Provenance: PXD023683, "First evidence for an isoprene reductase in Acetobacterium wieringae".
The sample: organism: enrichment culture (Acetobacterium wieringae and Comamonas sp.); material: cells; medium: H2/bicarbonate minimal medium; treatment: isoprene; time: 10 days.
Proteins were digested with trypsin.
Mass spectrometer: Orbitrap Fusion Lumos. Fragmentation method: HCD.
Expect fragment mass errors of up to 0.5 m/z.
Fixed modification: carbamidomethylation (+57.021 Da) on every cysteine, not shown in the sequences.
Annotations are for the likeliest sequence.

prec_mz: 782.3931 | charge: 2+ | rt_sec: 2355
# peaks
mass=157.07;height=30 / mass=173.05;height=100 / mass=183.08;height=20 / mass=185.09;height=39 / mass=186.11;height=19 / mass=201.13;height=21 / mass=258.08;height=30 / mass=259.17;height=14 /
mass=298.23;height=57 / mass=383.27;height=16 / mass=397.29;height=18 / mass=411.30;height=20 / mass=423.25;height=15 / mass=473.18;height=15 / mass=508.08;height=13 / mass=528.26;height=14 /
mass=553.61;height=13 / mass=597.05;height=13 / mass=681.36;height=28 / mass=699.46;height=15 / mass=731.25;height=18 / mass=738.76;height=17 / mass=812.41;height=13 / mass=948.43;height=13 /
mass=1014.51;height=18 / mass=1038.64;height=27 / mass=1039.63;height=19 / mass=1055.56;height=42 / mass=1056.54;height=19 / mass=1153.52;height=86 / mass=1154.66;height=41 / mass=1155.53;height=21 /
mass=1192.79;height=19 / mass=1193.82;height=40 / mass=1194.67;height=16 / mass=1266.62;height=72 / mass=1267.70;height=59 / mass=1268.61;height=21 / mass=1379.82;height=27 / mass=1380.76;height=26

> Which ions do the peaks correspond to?
157.07 [a2]; 185.09 [b2]; 298.23 [b3]; 383.27 [a4]; 411.30 [b4]; 423.25 [y3]; 681.36 [y5]; 1038.64 [y8]; 1039.63 [y8 isotope]; 1153.52 [y9]; 1154.66 [y9 isotope]; 1266.62 [y10]; 1267.70 [y10 isotope]; 1379.82 [y11]; 1380.76 [y11 isotope]

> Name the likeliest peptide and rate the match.
SPIIDDEIEEYLK, almost certain

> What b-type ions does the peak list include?
b2, b3 and b4.

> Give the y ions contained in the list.
y3, y5, y8, y9, y10 and y11.